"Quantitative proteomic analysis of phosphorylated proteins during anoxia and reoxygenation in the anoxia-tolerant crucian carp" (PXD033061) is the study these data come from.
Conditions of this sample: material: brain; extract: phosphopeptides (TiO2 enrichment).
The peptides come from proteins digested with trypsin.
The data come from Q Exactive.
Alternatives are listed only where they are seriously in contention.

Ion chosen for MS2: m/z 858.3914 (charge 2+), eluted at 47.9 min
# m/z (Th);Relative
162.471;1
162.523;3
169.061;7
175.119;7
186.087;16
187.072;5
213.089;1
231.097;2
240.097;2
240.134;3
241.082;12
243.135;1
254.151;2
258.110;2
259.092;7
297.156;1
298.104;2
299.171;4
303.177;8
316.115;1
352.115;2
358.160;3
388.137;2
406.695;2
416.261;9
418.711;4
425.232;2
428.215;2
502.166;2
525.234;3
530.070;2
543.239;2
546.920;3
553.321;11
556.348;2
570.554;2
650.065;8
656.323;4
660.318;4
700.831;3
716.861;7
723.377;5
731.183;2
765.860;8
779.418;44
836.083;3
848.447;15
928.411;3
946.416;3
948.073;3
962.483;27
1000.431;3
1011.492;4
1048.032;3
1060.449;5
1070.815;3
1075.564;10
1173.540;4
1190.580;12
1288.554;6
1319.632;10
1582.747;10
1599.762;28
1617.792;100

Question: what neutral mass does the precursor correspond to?
The expression (m/z − 1.00728) × 2 evaluates to 1714.768 Da.

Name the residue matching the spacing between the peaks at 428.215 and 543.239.
Taking the difference yields 115.024, in agreement with aspartate (D), residue mass 115.027.

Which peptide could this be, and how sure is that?
GQLEDINS(+79.97)PEHIQR (firm)

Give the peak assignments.
y1 (175.119), y2 (303.177), y3 (416.261), y4 (553.321), y6 (779.418), y7 (946.416), y8 (1060.449), y9 (1173.540), y10 (1288.554), y12++ (765.860), b2 (186.087), b3 (299.171), b4 (428.215), b5 (543.239), b6 (656.323), y7-H3PO4 (848.447), y7-H2O (928.411), y8-H3PO4 (962.483), y9-H3PO4 (1075.564), y10-H3PO4 (1190.580), y11-H3PO4 (1319.632), y11-H3PO4++ (660.318), y12-H3PO4++ (716.861), b2-NH3 (169.061), b5-H2O (525.234), int. LE (243.135), int. LED (358.160)

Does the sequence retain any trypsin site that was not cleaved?
No.

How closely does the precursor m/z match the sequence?
Taking 858.3911 as the calculated m/z, the error equals +0.4 ppm.

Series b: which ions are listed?
b2, b3, b4, b5 and b6.